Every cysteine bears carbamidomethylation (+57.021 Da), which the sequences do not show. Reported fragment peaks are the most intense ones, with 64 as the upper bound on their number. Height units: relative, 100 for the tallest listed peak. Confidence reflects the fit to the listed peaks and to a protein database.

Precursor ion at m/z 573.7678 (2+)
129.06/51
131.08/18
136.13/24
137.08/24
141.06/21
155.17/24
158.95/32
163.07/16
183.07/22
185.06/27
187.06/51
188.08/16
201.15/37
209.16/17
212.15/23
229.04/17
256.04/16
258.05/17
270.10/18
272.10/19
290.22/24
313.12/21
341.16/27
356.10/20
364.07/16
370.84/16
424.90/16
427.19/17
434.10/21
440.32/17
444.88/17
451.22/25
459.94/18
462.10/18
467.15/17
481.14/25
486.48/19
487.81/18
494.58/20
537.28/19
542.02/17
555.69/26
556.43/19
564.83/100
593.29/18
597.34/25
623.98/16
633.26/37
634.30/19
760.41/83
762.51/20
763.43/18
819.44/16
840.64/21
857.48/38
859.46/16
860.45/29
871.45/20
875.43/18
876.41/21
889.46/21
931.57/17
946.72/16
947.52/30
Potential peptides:
* ADAEYYAAHK[Label:13C(6)15N(2)], probability 99%
Formula: C45[13C]6H71N11[15N]2O17; Calculated monoisotopic mass: 1145.5233 Da; Bonds covered: 5 of 9; Organism: Homo sapiens; Order not shown by the fragments: A1-D2, Y6-H9
Matched peaks:
155.17 y1+
597.34 y5+
760.41 y6+
889.46 y7+
187.06 b2+
258.05 b3+
871.45 y7-H2O+
158.95 a2+
564.83 precursor-H2O++
136.13 immonium Y

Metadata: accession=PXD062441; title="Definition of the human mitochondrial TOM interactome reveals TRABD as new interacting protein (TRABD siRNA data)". Taxon: Homo sapiens. Enzymatic digestion was performed using trypsin. The mass spectrometer used was Orbitrap Ascend, with HCD as the fragmentation method. Fragment m/z values are accurate only to about 0.5.